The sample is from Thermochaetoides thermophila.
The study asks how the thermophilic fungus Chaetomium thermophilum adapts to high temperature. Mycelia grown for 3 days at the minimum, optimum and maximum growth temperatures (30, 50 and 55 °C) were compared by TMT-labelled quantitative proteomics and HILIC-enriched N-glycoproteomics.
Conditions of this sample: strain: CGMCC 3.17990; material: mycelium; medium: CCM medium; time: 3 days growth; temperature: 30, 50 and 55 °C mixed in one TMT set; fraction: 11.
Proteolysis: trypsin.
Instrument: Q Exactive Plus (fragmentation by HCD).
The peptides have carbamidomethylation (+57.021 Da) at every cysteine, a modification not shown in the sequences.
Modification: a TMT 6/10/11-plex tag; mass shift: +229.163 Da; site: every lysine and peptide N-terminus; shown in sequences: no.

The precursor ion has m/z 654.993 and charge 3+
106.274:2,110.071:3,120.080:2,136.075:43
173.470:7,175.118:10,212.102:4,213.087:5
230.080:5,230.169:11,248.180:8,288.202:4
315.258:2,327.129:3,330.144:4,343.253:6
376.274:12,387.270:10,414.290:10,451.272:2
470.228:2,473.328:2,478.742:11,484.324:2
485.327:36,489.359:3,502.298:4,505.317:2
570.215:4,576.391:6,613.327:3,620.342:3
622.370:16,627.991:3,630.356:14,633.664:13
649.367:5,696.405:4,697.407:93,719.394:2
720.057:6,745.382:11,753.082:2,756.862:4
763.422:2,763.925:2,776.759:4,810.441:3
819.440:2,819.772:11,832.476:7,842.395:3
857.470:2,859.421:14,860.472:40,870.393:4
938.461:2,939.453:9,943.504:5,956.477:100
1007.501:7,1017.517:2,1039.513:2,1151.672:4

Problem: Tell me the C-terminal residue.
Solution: Arginine, written R.

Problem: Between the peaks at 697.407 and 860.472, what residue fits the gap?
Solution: The two peaks differ by 163.065; this matches tyrosine (Y), residue mass 163.063.

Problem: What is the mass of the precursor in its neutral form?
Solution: 1961.957 Da [(m/z − 1.00728) × 3].

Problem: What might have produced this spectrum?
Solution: IAAPDYM[+15.9949]PNDQDVLR, very likely

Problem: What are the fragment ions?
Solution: 136.075 is immonium Y, 175.118 is y1, 212.102 is int(PN), 213.087 is int(PD), 230.169 is cleaved tag, 288.202 is y2, 315.258 is a1, 327.129 is int(PND), 343.253 is b1, 387.270 is y3, 414.290 is b2, 470.228 is y8-NH3 2+, 478.742 is y8 2+, 485.327 is b3, 502.298 is y4, 570.215 is int(PNDQD), 613.327 is y5-NH3, 630.356 is y5, 633.664 is prec-CH4SO 3+, 697.407 is b5, 745.382 is y6, 832.476 is a6, 842.395 is y7-NH3, 859.421 is y7, 860.472 is b6, 938.461 is y8-H2O, 939.453 is y8-NH3, 943.504 is b7-CH4SO, 956.477 is y8, 1007.501 is b7, 1039.513 is y9-CH4SO

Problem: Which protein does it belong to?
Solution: Uncharacterized protein (CTHT_0022920, G0S4I2, Chaetomium thermophilum), residues 162 to 176.

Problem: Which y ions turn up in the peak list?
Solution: y1, y2, y3, y4, y5, y6, y7 and y8.

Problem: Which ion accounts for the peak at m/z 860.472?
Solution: m/z 860.472: b6, the first 6 residues (IAAPDY), charge 1+.